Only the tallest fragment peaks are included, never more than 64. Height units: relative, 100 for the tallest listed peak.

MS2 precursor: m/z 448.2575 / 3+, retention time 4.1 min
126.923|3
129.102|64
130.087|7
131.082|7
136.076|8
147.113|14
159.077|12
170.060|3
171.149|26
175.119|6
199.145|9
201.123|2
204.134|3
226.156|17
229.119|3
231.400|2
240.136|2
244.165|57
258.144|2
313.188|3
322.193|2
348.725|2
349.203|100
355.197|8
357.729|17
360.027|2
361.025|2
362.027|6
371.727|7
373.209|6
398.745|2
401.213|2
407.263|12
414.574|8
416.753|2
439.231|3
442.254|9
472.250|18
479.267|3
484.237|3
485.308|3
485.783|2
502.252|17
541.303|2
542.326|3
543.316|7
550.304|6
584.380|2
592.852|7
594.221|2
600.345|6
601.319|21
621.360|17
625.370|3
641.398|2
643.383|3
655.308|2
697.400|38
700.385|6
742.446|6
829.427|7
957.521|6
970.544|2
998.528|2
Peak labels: 147.113 y1, 244.165 y2, 373.209 y3, 502.252 y4, 601.319 y5, 700.385 y6, 829.427 y7, 957.521 y8, 479.267 y8++, 543.316 y9++, 592.852 y10++, 621.360 y11++, 414.574 y11+++, 159.077 b2, 258.144 b3, 643.383 b6, 322.193 b6++, 742.446 b7, 371.727 b7++, 485.783 b9++, 550.304 b10++, 129.102 y1-H2O, 130.087 y1-NH3, 226.156 y2-H2O, 355.197 y3-H2O, 484.237 y4-H2O, 240.136 b3-H2O, 625.370 b6-H2O, 313.188 b6-H2O++, 541.303 b10-H2O++, 131.082 a2, 442.254 parent-H2O+++, 485.308 int. VKKE
Interpretation: TGVKKEVVEEPK
Confidence in the match: 99%
Molecular formula: C59H103N15O20
Theoretical neutral mass: 1341.7504 Da
Matched intensity: 54%
Observed mass: 1341.751 Da
Order taken from the database: none

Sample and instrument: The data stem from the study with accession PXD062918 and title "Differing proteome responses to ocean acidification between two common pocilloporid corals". The sample was prepared from Stylophora pistillata. The study asks how two pocilloporid corals, Stylophora pistillata and Pocillopora damicornis, adjust their proteomes to ocean acidification. Colonies were kept for about two months in seawater at control (~480 ppm), moderate (~940 ppm) or high (~2800 ppm) pCO2, and whole-body tissue was analysed by label-free quantitative proteomics with three or more replicates per species and treatment. The sample: material: whole body tissue; treatment: seawater pCO2 ~940 ppm; time: 62 days; medium: seawater at 28 C; method: Q Exactive HF, label-free. Enzymatic digestion was performed using trypsin. Acquired with HCD fragmentation.